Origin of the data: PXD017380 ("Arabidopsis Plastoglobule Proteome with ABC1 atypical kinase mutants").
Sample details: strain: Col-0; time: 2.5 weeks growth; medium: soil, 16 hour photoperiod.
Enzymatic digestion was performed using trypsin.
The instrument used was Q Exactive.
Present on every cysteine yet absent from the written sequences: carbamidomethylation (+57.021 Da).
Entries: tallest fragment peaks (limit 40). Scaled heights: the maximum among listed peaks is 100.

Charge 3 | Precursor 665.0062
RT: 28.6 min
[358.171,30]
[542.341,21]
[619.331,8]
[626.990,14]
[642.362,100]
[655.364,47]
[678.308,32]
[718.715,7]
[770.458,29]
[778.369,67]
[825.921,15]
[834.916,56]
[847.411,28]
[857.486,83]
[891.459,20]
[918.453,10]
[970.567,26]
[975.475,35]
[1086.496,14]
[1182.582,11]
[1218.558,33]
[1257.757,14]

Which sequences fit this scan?
NPIISIHDQGAGGNCNVVK
Probability correct: 99%
Alternatives: none found

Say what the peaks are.
* 778.369 = y15^2
* 834.916 = y16^2
* 975.475 = y10
* 1218.558 = y12
* 678.308 = y13^2
* 847.411 = y8
* 891.459 = y17^2
* 825.921 = y16-18^2
* 626.990 = y18^3
* 1086.496 = y11-17
* 918.453 = y9
* 619.331 = y5